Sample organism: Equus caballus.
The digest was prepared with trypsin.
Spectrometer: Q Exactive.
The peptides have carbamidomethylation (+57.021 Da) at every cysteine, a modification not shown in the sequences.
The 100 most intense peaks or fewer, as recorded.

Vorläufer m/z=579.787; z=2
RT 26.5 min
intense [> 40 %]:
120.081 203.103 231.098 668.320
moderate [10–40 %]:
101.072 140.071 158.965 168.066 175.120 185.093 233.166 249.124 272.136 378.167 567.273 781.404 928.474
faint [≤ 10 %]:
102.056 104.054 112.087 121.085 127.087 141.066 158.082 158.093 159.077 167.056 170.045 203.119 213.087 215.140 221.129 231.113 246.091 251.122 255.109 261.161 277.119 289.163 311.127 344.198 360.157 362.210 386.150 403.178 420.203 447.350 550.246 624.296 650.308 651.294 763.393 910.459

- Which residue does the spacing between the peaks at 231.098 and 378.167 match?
  They sit 147.069 apart, and that matches phenylalanine (F) (residue mass 147.068).

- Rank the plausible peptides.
  TEFLTFMNR (prob. 99%)

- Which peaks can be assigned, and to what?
  102.06 imm E
104.05 imm M
112.09 imm R-NH3
120.08 imm F
121.09 imm F M+1
158.09 y1-NH3
175.12 y1
203.10 a2
213.09 b2-H2O
215.14 internal-LT
221.13 internal-TF-CO
231.10 b2
231.11 internal-TF-H2O
233.17 internal-FL-CO
246.09 internal-MN
249.12 internal-TF
261.16 internal-FL
272.14 y2-NH3
277.12 internal-EF
289.16 y2
344.20 internal-FLT-H2O
360.16 b3-H2O
362.21 internal-FLT
378.17 b3
403.18 y3-NH3
420.20 y3
550.25 y4-NH3
567.27 y4
650.31 y5-H2O
651.29 y5-NH3
668.32 y5
763.39 y6-H2O
781.40 y6
910.46 y7-H2O
928.47 y7

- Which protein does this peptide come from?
  Protein S100 (S100A11, F7BND9), residues 37 to 45.

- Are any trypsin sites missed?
  Missed cleavages: none.